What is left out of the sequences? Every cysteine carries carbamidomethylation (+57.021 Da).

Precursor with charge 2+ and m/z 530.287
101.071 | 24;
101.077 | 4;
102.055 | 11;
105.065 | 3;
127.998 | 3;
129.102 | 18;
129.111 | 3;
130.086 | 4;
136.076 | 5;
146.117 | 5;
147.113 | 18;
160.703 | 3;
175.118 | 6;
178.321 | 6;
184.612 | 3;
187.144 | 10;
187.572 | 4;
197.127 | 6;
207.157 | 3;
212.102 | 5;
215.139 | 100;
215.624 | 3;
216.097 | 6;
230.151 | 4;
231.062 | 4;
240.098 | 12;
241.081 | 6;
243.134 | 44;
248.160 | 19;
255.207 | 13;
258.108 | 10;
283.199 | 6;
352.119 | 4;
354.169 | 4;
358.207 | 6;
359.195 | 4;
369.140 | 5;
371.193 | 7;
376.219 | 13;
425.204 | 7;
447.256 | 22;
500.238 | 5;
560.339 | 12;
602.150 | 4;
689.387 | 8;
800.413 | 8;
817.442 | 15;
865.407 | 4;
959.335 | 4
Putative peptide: LEQELAQTK
How sure: 99%
Mods: none | Chemical formula: C45H78N12O17 | Theoretical neutral mass: 1058.5608 Da | Matched intensity: 73% | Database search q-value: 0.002 | Observed mass: 1058.559 Da | Order taken from the database: L1-E2
Fragment assignments:
  147.113 y1
  248.160 y2
  376.219 y3
  447.256 y4
  560.339 y5
  689.387 y6
  817.442 y7
  243.134 b2
  371.193 b3
  500.238 b4
  129.102 y1-H2O
  130.086 y1-NH3
  230.151 y2-H2O
  358.207 y3-H2O
  359.195 y3-NH3
  800.413 y7-NH3
  354.169 b3-NH3
  215.139 a2
  240.098 internal-EQ-H2O
  258.108 internal-EQ
  101.071 imm. Q
  102.055 imm. E

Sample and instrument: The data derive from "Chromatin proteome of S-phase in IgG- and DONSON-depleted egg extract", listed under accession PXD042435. The sample comes from Xenopus laevis. Conditions of this sample: material: egg extract replicating chromatin; fraction: band 03. Enzyme: trypsin. Note that the instrument was Orbitrap Fusion Lumos.